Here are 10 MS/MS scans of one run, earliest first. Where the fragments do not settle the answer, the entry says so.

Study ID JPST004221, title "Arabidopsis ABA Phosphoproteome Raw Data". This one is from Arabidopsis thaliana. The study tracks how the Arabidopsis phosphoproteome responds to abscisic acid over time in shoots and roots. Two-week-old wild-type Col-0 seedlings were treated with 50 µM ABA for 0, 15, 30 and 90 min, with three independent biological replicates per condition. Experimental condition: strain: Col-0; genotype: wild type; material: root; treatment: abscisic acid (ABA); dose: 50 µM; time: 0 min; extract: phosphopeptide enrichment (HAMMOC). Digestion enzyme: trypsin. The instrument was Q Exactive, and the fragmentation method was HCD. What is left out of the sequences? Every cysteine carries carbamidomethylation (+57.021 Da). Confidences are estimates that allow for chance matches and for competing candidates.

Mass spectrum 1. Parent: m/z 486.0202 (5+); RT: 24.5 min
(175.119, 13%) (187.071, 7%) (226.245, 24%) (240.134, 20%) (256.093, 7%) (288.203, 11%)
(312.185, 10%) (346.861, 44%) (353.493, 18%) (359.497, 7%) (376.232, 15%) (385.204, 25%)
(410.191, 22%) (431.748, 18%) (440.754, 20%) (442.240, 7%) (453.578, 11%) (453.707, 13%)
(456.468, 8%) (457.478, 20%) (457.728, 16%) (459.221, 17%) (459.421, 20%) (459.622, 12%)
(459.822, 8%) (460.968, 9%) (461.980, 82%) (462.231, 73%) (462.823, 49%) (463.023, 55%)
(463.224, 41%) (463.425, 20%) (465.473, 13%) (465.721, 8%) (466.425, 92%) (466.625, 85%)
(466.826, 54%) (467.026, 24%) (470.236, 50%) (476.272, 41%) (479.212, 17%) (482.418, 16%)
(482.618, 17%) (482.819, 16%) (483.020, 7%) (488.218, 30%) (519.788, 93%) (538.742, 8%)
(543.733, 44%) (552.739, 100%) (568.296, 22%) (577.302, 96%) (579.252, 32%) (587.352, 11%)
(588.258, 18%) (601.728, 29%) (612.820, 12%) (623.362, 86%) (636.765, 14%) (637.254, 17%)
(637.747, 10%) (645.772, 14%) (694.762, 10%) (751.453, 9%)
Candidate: RSPEPHDSS(ph)EADSAEKPTHIR
Estimated confidence: 70%
Could also be: RSPEPHDS(ph)SEADSAEKPTHIR 30%
The fragments leave the site open.
Assignments for the leading candidate:
ion	m/z
y1+	175.119
y2+	288.203
y5+	623.362
y5++	312.185
y6+	751.453
y6++	376.232
y7++	440.754
y8++	476.272
y9++	519.788
y9+++	346.861
y10++	577.302
y10+++	385.204
y11++	612.820
b4+	470.236
b7++	410.191
b8++	453.707
b10++	601.728
b12++	694.762
y7-H2O++	431.748
y10-H2O++	568.296
b9-H3PO4++	488.218
b10-H3PO4++	552.739
b11-H3PO4++	588.258
b12-H3PO4++	645.772
a4+	442.240
precursor-H3PO4^5	466.425
precursor-H2O^5	482.418
precursor-NH3^5	482.618
int(AD)	187.071
precursor-H3PO4^5 M+1	466.625
precursor-H3PO4^5 M+2	466.826
precursor-H3PO4^5 M+3	467.026
precursor-NH3^5 M+1	482.819
precursor-NH3^5 M+2	483.020

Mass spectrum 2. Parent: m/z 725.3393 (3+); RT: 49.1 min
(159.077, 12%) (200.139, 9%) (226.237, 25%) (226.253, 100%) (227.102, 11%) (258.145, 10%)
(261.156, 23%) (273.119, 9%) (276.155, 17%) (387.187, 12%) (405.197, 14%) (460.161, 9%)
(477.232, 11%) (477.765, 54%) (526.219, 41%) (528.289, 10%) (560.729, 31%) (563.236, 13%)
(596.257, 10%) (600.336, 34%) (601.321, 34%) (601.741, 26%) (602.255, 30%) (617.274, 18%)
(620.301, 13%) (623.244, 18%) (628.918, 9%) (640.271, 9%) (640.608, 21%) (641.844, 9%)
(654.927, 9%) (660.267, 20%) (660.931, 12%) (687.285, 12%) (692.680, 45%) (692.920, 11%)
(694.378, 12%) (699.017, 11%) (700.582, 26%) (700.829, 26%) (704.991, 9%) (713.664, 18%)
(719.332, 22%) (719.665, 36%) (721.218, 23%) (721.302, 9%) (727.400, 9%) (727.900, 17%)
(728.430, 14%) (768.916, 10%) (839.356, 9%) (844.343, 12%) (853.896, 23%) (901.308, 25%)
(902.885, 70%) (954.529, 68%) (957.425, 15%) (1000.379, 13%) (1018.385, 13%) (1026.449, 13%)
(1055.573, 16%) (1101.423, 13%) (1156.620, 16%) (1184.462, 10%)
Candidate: (ac)-ASDSHT(ph)PTVTTPEKPLENK
Estimated confidence: 90%
Could also be: (ac)-ASDS(ph)HTPTVTTPEKPLENK 5%
The fragments leave the site open.
Theoretical neutral mass: 2172.9940 Da | Error: +0.9 ppm
Assignments for the leading candidate:
ion	m/z
y2+	261.156
y5+	600.336
y6+	728.430
y8+	954.529
y8++	477.765
y9+	1055.573
y9++	528.289
y10+	1156.620
y13++	727.400
y16+++	620.301
b6+	721.218
b8++	460.161
b9+	1018.385
b17++	957.425
y14-H3PO4++	768.916
b6-H3PO4+	623.244
b8-H2O+	901.308
b9-H2O+	1000.379
b10-H2O+	1101.423
b11-H2O++	601.741
precursor-H3PO4+++	692.680
precursor-H2O+++	719.332
precursor-NH3+++	719.665
int(PEKPLE)	694.378

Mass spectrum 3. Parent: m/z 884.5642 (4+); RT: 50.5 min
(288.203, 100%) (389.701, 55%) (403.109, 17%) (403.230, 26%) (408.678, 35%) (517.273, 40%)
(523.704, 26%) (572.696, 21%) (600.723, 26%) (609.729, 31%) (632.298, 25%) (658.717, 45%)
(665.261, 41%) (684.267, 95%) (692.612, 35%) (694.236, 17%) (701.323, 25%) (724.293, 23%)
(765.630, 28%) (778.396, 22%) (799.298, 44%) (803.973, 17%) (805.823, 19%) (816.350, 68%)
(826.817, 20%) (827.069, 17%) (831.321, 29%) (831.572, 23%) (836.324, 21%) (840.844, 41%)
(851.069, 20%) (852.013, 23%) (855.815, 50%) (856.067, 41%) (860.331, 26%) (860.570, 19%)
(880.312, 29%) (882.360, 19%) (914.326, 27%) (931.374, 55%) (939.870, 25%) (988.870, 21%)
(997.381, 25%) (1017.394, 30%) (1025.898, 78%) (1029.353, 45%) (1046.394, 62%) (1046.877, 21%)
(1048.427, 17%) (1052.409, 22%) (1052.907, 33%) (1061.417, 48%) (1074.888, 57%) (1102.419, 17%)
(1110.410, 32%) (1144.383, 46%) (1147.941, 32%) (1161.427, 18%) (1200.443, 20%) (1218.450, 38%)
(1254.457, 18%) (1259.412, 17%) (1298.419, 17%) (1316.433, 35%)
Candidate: DIES(ph)HYNKDNDDYATDDGAGDDDDS(ph)DNDLR
Estimated confidence: 55%
Could also be: DIESHYNKDNDDYAT(ph)DDGAGDDDDS(ph)DNDLR 35%
The fragments leave the site open.
Assignments for the leading candidate:
ion	m/z
y2+	288.203
y3+	403.230
y4+	517.273
y5+	632.298
y6+	799.298
y7+	914.326
y8+	1029.353
y9+	1144.383
y9++	572.696
y10+	1259.412
y11+	1316.433
y11++	658.717
y12++	694.236
b16++	988.870
b18++	1074.888
b19++	1110.410
y6-H3PO4+	701.323
y7-H3PO4+	816.350
y7-H3PO4++	408.678
y8-H3PO4+	931.374
y9-H3PO4++	523.704
y10-H3PO4+	1161.427
y11-H3PO4+	1218.450
y11-H2O+	1298.419
y11-H3PO4++	609.729
b15-H3PO4++	882.360
b16-H3PO4++	939.870
b17-H3PO4++	997.381
b18-H3PO4++	1025.898
b19-H3PO4++	1061.417
precursor-NH3++++	880.312
int(GDDD)	403.109

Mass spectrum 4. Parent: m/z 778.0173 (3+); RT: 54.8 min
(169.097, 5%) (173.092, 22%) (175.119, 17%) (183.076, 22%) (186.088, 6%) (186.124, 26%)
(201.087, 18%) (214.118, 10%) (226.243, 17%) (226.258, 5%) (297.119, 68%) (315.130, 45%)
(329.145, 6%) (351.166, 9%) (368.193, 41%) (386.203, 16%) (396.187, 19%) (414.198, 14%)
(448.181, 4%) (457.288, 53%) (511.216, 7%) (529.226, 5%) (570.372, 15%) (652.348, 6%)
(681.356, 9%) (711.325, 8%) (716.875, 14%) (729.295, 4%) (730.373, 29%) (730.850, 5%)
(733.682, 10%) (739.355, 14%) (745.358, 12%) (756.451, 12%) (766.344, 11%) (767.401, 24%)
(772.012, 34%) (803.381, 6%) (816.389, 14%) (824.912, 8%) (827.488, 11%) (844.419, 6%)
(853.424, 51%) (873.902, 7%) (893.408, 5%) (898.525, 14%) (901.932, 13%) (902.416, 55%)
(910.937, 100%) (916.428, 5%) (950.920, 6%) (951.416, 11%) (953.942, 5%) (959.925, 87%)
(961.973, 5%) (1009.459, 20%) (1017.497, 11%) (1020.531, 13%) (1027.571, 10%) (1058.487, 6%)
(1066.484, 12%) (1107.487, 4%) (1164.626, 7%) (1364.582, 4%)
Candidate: EANVDGDTAS(ph)QHEAAWLPGKR
Estimated confidence: 99%
Theoretical neutral mass: 2331.0281 Da | Error: +0.8 ppm | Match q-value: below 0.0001
Assignments:
ion	m/z
y1+	175.119
y4+	457.288
y5+	570.372
y6+	756.451
y7+	827.488
y8+	898.525
y9+	1027.571
y10+	1164.626
y14++	816.389
y15++	873.902
y16++	902.416
y17++	959.925
y18++	1009.459
y19++	1066.484
y19+++	711.325
b2+	201.087
b3+	315.130
b4+	414.198
b5+	529.226
y12-H3PO4++	681.356
y13-H3PO4++	716.875
y14-H3PO4++	767.401
y15-H3PO4++	824.912
y16-H3PO4++	853.424
y16-H2O++	893.408
y17-H3PO4++	910.937
y17-H2O++	950.920
y17-NH3++	951.416
y19-H3PO4++	1017.497
b2-H2O+	183.076
b3-H2O+	297.119
b4-H2O+	396.187
b5-H2O+	511.216
a2+	173.092
a4+	386.203
precursor-H3PO4+++	745.358
precursor-H2O+++	772.012
int(AN)	186.088
int(GK)	186.124
int(NV)	214.118
int(NVD)	329.145

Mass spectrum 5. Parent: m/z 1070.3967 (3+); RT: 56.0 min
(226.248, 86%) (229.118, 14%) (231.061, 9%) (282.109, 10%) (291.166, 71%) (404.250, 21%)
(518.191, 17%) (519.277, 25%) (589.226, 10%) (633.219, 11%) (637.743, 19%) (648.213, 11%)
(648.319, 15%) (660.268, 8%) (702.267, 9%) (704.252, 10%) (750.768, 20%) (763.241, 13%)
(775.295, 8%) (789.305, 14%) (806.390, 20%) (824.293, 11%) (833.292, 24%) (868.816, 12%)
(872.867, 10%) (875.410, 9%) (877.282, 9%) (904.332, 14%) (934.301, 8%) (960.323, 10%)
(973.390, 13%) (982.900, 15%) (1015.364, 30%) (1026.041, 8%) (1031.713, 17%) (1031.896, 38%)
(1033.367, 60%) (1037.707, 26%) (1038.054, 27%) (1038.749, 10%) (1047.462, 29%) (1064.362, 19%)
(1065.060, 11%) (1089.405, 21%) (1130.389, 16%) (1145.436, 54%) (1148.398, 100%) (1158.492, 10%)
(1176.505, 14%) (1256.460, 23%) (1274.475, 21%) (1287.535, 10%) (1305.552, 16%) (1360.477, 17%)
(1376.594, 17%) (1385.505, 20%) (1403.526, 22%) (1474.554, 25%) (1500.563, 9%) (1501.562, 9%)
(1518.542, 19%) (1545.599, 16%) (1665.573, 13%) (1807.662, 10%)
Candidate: TSNGDGDDGGGVDPDSAM(ox)AAEEGDS(ph)GTEDLSGK
Estimated confidence: 90%
Theoretical neutral mass: 3208.1783 Da | Error: -3.1 ppm | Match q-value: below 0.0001
Assignments:
ion	m/z
y3+	291.166
y4+	404.250
y5+	519.277
y6+	648.319
y8+	806.390
y9+	973.390
y11+	1145.436
y12+	1274.475
y12++	637.743
y13+	1403.526
y13++	702.267
y14+	1474.554
y15+	1545.599
y20++	1031.896
y21++	1089.405
y9-H3PO4+	875.410
y11-H3PO4+	1047.462
y12-H3PO4+	1176.505
y12-H2O+	1256.460
y13-H3PO4+	1305.552
y13-H2O+	1385.505
y14-H3PO4+	1376.594
y20-H3PO4++	982.900
b12-NH3+	1015.364
b13-NH3+	1130.389
int(DL)	229.118
int(DD)	231.061
int(PDSAM(ox))	518.191
int(PDSAM(ox)A)	589.226

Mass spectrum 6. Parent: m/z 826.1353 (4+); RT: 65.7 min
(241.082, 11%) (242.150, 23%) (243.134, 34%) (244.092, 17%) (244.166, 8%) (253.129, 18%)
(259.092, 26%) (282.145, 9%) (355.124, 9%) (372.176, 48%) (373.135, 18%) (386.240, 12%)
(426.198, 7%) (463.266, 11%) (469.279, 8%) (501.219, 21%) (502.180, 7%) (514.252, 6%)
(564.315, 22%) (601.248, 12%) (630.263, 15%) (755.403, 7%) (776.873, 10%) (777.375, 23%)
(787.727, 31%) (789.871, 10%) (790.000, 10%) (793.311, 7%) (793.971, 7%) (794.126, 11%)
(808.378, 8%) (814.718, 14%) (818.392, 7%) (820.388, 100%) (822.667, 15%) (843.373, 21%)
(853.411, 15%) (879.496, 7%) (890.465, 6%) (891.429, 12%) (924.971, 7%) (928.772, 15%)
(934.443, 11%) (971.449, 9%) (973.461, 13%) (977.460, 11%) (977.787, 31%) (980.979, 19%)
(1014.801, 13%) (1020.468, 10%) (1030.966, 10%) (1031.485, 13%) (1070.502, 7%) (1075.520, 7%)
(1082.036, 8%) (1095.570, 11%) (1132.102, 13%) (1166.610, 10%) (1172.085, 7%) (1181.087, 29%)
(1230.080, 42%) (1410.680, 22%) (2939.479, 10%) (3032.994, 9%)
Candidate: (ac)-SIEEENVPTTVDSGAADTT(ph)VKS(ph)PEKKPAAK
Estimated confidence: 35%
Could also be: (ac)-SIEEENVPTTVDSGAADT(ph)TVKS(ph)PEKKPAAK 30%; (ac)-SIEEENVPTTVDS(ph)GAADTTVKS(ph)PEKKPAAK 25%
The fragments leave the site open.
Assignments for the leading candidate:
ion	m/z
y4+	386.240
y18++	973.461
y19++	1030.966
y23++	1230.080
y23+++	820.388
y24+++	853.411
y25+++	891.429
y26+++	934.443
y27+++	977.460
y28+++	1020.468
b2+	243.134
b3+	372.176
b4+	501.219
b5+	630.263
b7+	843.373
y9-H3PO4++	469.279
y21-H3PO4++	1082.036
y23-H3PO4++	1181.087
int(EE-H2O)	241.082
int(EN)	244.092
int(EE)	259.092
int(EEN-H2O)	355.124
int(EEN)	373.135
int(EEEN)	502.180
int(PTTVD)	514.252
y27+++ M+1	977.787

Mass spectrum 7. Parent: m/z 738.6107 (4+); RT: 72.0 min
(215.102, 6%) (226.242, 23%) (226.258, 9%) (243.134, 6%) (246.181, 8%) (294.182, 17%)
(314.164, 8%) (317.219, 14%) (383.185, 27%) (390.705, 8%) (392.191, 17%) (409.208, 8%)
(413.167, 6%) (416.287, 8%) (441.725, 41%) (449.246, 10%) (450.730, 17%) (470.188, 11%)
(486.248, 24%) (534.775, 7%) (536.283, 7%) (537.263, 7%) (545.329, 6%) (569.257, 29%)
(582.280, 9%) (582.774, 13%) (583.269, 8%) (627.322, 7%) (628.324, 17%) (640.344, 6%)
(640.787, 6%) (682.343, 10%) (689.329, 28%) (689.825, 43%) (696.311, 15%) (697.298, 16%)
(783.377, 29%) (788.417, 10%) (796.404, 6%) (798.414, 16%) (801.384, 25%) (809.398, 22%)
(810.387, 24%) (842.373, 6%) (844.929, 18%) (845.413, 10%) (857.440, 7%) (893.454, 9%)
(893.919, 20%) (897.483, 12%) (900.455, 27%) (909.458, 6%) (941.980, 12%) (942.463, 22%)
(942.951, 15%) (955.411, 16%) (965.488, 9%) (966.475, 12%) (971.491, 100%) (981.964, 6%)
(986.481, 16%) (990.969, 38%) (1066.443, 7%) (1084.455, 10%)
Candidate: RVDAGGASSVAPPPPPPTNVES(ph)GGEEVAVK
Estimated confidence: 90%
Theoretical neutral mass: 2950.4073 Da | Error: +2.1 ppm | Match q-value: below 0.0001
Assignments:
ion	m/z
y2+	246.181
y3+	317.219
y4+	416.287
y5+	545.329
y8+	788.417
y9+	955.411
y10+	1084.455
y17++	893.919
y19++	990.969
b7+	627.322
b7++	314.164
b9+	801.384
b10+	900.455
b10++	450.730
b11+	971.491
b11++	486.248
b12++	534.775
y9-H3PO4+	857.440
y10-H3PO4+	986.481
y10-H2O+	1066.443
y16-H3PO4++	796.404
y17-H3PO4++	844.929
y18-H3PO4++	893.454
y19-H3PO4++	941.980
y19-H2O++	981.964
b9-H2O+	783.377
b9-H2O++	392.191
b10-H2O++	441.725
int(VD)	215.102

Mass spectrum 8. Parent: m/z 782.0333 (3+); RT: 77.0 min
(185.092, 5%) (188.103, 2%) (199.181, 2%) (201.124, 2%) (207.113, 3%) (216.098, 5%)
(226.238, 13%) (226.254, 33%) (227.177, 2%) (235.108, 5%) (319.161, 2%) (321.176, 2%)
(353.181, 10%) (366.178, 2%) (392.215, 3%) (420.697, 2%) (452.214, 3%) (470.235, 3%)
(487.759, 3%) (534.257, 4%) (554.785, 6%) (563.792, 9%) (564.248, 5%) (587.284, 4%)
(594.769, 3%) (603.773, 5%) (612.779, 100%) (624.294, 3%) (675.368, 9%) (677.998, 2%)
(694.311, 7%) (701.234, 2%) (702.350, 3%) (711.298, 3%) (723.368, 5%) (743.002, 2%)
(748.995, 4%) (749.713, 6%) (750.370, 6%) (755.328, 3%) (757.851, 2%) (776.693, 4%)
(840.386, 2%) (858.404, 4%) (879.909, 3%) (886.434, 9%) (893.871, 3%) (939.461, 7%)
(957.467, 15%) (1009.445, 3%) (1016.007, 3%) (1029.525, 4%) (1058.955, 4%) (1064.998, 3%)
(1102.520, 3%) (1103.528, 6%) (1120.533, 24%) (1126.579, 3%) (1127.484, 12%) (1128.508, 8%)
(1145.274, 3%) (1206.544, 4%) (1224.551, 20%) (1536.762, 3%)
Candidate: FSPSPAPSSVYPPSTS(ph)PSVASSK
Estimated confidence: 65%
Could also be: FSPSPAPSSVYPPST(ph)SPSVASSK 15%; FSPSPAPSSVYPPS(ph)TSPSVASSK 10%
The fragments leave the site open.
Assignments for the leading candidate:
ion	m/z
y3+	321.176
y4+	392.215
y7+	675.368
y11++	564.248
y12+	1224.551
y12++	612.779
y13++	694.311
b2+	235.108
b6+	587.284
b9+	858.404
b10+	957.467
b11+	1120.533
y11-H3PO4+	1029.525
y12-H3PO4+	1126.579
y12-H2O+	1206.544
y12-H3PO4++	563.792
y12-H2O++	603.773
b9-H2O+	840.386
b10-H2O+	939.461
b11-H2O+	1102.520
a2+	207.113
int(SP)	185.092
int(PSPA)	353.181
int(PSSVY)	534.257

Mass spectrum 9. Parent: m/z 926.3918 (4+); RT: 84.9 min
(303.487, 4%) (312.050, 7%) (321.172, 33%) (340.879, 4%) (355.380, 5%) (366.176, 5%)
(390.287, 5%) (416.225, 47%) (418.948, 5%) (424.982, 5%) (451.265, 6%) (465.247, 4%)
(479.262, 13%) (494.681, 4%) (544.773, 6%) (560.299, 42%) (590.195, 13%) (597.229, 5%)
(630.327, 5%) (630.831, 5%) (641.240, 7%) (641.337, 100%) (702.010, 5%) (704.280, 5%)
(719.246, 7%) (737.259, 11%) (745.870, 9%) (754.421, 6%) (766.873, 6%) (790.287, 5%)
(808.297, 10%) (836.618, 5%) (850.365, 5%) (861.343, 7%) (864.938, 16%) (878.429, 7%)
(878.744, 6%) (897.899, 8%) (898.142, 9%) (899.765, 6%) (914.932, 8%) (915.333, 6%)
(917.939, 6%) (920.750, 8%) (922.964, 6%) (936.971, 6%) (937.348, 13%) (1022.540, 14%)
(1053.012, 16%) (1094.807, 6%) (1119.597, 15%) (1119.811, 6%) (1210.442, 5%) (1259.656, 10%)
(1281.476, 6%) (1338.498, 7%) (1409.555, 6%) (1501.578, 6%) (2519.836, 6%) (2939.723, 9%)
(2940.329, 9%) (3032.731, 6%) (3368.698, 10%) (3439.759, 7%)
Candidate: TEDEDFAEGSEAGYSSSNPVDSAAS(ph)PPGNIPQPSGR
Estimated confidence: 90%
Theoretical neutral mass: 3701.5279 Da | Error: +2.8 ppm
Assignments:
ion	m/z
y4+	416.225
y6+	641.337
y6++	321.172
y7+	754.421
y10+	1022.540
y11+	1119.597
y11++	560.299
b5+	590.195
b6+	737.259
b7+	808.297
b8+	937.348
b11+	1210.442
b12+	1281.476
b13+	1338.498
y13-H3PO4+	1259.656
y13-H3PO4++	630.327
y16-H3PO4++	766.873
y18-H3PO4++	864.938
b6-H2O+	719.246
b7-H2O+	790.287
int(PPGN)	366.176
int(PPGNI)	479.262
y13-H3PO4++ M+1	630.831

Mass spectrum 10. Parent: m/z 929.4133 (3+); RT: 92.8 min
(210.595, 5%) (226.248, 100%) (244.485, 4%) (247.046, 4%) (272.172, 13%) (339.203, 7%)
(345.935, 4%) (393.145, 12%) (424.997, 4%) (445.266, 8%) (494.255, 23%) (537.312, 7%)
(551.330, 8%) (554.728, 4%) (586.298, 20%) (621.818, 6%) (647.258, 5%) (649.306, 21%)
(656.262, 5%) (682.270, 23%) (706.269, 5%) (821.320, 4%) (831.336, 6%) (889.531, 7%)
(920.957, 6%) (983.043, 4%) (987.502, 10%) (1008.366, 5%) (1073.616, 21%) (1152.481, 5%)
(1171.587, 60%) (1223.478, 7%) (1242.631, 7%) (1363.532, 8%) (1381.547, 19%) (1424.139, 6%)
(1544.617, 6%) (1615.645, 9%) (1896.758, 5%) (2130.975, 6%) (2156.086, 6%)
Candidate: TSGM(ox)PSETSDVDSAYAPSPQLPLS(ph)PR
Estimated confidence: 90%
Theoretical neutral mass: 2785.2154 Da | Error: +1.0 ppm | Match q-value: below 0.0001
Assignments:
ion	m/z
y2+	272.172
y5+	649.306
y8+	987.502
y8++	494.255
y10+	1171.587
y10++	586.298
y11+	1242.631
y11++	621.818
b4+	393.145
b7+	706.269
b12+	1223.478
b14+	1381.547
b15+	1544.617
b16+	1615.645
b19+	1896.758
y5-H3PO4+	551.330
y8-H3PO4+	889.531
y8-H3PO4++	445.266
y10-H3PO4+	1073.616
y10-H3PO4++	537.312
b14-H2O+	1363.532
int(PQL)	339.203